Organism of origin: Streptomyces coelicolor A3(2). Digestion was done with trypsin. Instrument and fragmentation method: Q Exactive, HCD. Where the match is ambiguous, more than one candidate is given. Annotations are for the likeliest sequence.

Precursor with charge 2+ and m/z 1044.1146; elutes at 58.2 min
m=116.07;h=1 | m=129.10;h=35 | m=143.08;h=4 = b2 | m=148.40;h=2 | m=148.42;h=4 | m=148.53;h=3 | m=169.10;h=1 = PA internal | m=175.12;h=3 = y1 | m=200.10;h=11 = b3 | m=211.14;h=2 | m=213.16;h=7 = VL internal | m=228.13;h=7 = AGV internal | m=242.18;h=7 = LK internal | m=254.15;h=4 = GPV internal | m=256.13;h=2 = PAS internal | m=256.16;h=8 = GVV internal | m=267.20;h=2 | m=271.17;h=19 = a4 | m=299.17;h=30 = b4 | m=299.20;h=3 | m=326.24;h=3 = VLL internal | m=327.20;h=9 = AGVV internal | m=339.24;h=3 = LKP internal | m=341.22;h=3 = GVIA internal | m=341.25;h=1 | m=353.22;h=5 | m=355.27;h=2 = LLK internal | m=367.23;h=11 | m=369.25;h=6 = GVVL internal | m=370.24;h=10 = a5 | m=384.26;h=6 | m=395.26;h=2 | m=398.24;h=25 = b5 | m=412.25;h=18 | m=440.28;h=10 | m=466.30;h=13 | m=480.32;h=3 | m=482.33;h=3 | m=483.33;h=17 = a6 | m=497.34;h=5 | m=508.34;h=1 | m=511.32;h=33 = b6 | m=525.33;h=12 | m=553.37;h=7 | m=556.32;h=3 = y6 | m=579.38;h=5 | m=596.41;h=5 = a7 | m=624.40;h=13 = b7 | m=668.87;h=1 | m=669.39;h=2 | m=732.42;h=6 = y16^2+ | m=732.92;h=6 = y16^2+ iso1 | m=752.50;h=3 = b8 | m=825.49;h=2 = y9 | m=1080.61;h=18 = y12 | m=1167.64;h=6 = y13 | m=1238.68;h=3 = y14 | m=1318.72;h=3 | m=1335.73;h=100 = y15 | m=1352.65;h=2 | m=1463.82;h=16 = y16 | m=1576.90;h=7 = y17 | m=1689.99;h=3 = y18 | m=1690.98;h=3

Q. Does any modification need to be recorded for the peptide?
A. No, nothing to report.

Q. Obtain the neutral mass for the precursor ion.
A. In daltons, 2086.215, from (m/z − 1.00728) × 2.

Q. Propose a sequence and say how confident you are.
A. AAGVVLLKPASPGTGVIAGGPVR [0.99]

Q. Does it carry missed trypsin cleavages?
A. None present.

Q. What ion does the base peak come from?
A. m/z 1335.73: y15, the last 15 residues (PASPGTGVIAGGPVR), charge 1+.

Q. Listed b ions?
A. b2, b3, b4, b5, b6, b7 and b8.